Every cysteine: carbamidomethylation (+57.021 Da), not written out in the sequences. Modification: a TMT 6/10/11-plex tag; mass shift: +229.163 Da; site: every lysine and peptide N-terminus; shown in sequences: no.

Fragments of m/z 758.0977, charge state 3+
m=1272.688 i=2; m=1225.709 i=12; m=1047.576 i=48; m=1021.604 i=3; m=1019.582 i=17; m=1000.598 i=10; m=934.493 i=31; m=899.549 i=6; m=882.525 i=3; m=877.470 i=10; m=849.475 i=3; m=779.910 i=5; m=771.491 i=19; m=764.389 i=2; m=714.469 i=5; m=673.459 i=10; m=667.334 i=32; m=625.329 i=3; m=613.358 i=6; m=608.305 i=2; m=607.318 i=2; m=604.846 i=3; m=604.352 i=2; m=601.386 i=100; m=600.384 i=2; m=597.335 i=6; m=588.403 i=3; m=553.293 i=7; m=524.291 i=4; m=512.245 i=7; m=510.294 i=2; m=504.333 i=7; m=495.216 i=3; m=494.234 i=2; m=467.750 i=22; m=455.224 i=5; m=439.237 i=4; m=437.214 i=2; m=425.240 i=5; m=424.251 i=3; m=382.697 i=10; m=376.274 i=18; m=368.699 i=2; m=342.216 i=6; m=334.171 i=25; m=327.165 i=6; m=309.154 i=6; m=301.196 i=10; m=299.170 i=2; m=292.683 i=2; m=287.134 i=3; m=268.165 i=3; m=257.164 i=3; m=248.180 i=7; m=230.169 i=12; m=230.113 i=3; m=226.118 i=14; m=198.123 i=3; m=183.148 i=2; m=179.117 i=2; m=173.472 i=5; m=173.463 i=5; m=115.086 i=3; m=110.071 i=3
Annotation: 110.071 imm(H), 198.123 PQ-CO internal, 226.118 PQ internal, 230.113 QT internal, 230.169 tag ion, 268.165 PLG internal, 287.134 TQG internal, 292.683 y3-NH3++, 299.170 QGL internal, 301.196 y3++, 309.154 PQT-H2O internal, 327.165 PQT internal, 334.171 b4++, 376.274 y1+, 382.697 b5++, 424.251 b2+, 439.237 b6++, 455.224 PQTQ internal, 467.750 b7++, 504.333 y2+, 512.245 PQTQG internal, 524.291 b8++, 553.293 b3+, 601.386 y3+, 604.352 y9-H2O++, 604.846 y9-NH3++, 613.358 y9++, 625.329 PQTQGL internal, 667.334 b4+, 714.469 y4+, 764.389 b5+, 771.491 y5+, 779.910 b13++, 849.475 a6+, 877.470 b6+, 882.525 y6-NH3+, 899.549 y6+, 934.493 b7+, 1000.598 y7+, 1019.582 a8+, 1047.576 b8+, 1225.709 y9+, 1272.688 b10+
Peptide call: GHENPLGLPQTQGLPQK
Est. probability: 99%
Modified residues: only the fixed ones
Molecular formula: C95[13C]8H168N26[15N]2O29
Calculated mass: 2271.2741 Da
Precursor mass error: -1.2 ppm
Backbone bonds with an ion: 14 of 16
Protein match: Putative nucleotide binding protein (CTHT_0042510, G0SAJ5)
Residues: 18-34
Order not shown by the fragments: G1-H2, P9-Q10

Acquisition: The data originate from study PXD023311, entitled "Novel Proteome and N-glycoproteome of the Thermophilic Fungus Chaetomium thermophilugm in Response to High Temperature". The sample was sourced from Thermochaetoides thermophila. The sample: strain: CGMCC 3.17990; material: mycelium; medium: CCM medium; time: 3 days growth; temperature: 30, 50 and 55 °C mixed in one TMT set; fraction: 11. Digestion of the proteins employed trypsin. Tandem mass spectra were obtained on Q Exactive Plus by means of HCD fragmentation.